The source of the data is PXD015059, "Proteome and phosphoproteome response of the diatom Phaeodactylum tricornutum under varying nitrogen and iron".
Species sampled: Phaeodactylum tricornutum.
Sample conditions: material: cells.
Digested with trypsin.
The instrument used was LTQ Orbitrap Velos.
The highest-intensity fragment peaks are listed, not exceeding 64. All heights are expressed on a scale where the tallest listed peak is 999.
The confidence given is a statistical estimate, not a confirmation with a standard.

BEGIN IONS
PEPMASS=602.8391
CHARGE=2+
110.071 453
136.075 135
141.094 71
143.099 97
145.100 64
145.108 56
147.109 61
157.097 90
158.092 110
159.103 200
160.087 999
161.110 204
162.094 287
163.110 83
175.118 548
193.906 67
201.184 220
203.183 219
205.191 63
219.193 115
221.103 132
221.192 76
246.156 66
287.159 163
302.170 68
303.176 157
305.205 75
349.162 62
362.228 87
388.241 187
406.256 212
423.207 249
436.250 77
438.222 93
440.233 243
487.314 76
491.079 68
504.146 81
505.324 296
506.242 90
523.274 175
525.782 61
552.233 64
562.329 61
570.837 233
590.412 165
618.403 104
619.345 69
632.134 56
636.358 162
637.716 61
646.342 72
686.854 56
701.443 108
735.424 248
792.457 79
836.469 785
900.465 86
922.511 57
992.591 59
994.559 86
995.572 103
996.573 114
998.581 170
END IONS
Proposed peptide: [iTRAQ8plex]-TVIM[Oxidation]HGAR
Match confidence: confident
Chemical formula: C44[13C]7H89N16[15N]O14S | Calculated monoisotopic mass: 1203.6701 Da | Precursor mass error: -5.3 ppm | Cleavages seen: 7 of 7 | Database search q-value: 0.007 | Measured neutral mass: 1203.664 Da | Order not fixed by the main ion series: none
Peak annotations: y1 = 175.118, y2 = 246.156, y3 = 303.176, y4 = 440.233, b1 = 406.256, b2 = 505.324, b3 = 618.403, y1-NH3 = 158.092, y4-NH3 = 423.207, y7-CH4SO = 735.424, b2-H2O = 487.314, b4-CH4SO = 701.443, a3 = 590.412, parent-CH4SO^2 = 570.837, H immonium = 110.071